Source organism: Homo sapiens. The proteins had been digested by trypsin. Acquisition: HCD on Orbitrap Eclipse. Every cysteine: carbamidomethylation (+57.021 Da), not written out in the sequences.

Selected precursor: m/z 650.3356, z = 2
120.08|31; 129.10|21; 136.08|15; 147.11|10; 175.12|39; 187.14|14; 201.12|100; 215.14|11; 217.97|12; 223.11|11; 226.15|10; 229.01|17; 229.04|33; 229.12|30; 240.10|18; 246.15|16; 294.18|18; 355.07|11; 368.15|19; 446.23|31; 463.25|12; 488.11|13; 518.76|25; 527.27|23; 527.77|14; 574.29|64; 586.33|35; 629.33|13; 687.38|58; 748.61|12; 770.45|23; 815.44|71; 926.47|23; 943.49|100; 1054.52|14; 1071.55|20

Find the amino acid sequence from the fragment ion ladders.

Precursor m/z = 650.3356, charge = 2+, neutral mass = 1298.657 Da.

Reading the y ions from the C-terminus, with water plus a proton (19.018) as the start:
y1 175.12: +156.10 = R
y2 246.15: +71.03 = A
y4 446.23: +200.08 = possibly A + E
y5 574.29: +128.06 = Q
y6 687.38: +113.09 = L/I
y7 815.44: +128.06 = Q
y8 943.49: +128.05 = Q
y9 1071.55: +128.06 = Q
Beyond the last y ion, up to the whole peptide (MH+): 228.11 = possibly D + L/I, or E + V

b series | from N-terminus | start H+ (1.007):
b2 229.12: +228.11 = possibly D + L/I, or E + V, or M + P
b? 1054.52: +825.40 = residues left unassigned
Gap between the last b ion and the whole peptide (MH+, less water): 227.13 = possibly A + R, or L/I + N, or Q + V

The steps fix [228.11]QQQLQ[200.08]AR, where a mass stands for residues that they leave open. Each L may be isoleucine.

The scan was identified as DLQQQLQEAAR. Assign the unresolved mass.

DL weighs 228.111, for the gap of 228.11.
EA weighs 200.080, for the gap of 200.08.
The whole peptide comes to 1298.658 Da, against 1298.657 measured.

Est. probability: 0.99
Assignments: y1 175.12, y2 246.15, y4 446.23, y5 574.29, y6 687.38, y7 815.44, y8 943.49, y9 1071.55, b2 229.12, b9 1054.52, y8-17 926.47, y8-18(2+) 463.25, y9-18(2+) 527.27, y9-17(2+) 527.77, a2 201.12